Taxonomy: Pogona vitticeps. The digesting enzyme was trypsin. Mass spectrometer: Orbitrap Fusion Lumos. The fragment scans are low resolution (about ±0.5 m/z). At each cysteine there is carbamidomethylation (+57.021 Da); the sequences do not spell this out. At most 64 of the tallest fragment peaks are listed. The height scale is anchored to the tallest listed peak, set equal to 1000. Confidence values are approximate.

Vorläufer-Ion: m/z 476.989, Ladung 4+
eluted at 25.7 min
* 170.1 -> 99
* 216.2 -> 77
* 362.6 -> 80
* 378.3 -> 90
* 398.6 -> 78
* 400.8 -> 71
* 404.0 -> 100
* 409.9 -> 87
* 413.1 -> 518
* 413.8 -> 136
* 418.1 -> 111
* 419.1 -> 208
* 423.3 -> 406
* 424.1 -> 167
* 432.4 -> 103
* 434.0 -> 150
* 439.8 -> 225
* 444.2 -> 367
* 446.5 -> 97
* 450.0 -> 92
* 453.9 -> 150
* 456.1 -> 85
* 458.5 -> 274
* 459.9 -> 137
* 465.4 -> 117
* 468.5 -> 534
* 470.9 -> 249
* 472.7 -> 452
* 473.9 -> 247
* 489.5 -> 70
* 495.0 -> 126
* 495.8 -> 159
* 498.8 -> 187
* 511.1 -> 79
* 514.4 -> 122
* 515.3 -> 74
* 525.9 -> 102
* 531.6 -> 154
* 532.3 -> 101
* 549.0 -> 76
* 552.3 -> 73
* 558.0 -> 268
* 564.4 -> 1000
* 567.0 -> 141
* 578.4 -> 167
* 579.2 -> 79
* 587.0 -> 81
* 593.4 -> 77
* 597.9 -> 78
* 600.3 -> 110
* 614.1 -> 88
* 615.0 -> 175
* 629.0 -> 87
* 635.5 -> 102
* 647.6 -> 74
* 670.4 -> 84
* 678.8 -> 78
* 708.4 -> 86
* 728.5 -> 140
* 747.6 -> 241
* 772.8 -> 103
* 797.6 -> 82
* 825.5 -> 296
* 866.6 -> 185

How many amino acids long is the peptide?
Peptide length = 17 residues.

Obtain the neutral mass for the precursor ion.
By the relation M = (m/z − 1.00728) × 4, M is 1903.927 Da.

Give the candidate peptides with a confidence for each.
GGTPVSHHHEPVHEEKK, probability 0.99

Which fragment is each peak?
y14 3+ at 564.4; precursor-H2O 4+ at 472.7; y12 2+ at 747.6; y7 at 866.6; y9 2+ at 567.0; y10 2+ at 635.5; b8-H2O 2+ or y9 3+ at 378.3; b9 2+ at 456.1; y5 at 670.4; y15 3+ at 597.9; b3 at 216.2